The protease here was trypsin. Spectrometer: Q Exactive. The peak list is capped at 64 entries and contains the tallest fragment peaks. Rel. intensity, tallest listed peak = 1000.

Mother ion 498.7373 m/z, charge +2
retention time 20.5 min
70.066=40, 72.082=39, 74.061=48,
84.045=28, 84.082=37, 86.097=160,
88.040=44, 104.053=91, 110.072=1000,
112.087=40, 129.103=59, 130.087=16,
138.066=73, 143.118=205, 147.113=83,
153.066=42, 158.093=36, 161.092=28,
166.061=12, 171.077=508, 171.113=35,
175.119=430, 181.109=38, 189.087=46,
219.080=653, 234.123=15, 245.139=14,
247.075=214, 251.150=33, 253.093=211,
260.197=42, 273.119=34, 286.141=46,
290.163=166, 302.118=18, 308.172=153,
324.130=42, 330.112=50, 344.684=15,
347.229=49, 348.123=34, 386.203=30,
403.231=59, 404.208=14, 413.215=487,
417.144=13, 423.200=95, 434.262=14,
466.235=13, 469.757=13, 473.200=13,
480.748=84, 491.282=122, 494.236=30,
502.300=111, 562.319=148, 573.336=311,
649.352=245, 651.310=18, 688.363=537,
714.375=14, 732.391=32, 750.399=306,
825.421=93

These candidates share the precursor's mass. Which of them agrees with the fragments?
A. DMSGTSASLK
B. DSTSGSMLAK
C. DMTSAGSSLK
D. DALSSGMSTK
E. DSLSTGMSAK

Option C.

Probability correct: 99%
Ions assigned: 74.06 is imm. T; 84.08 is imm. K-17; 86.10 is imm. L/I; 88.04 is a1; 104.05 is imm. M; 129.10 is y1-18; 130.09 is y1-17; 147.11 is y1; 219.08 is a2; 247.08 is b2; 260.20 is y2; 330.11 is b3-18; 347.23 is y3; 348.12 is b3; 417.14 is b4-18; 434.26 is y4; 491.28 is y5; 562.32 is y6; 649.35 is y7; 732.39 is y8-18; 750.40 is y8
Probable second peptide in the scan: GLHDAVIDR, 2+, precursor 498.27. Ions: 171.11 is b2; 175.12 is y1; 308.17 is b3; 403.23 is y3; 423.20 is b4; 494.24 is b5; 502.30 is y4; 573.34 is y5; 688.36 is y6; 825.42 is y7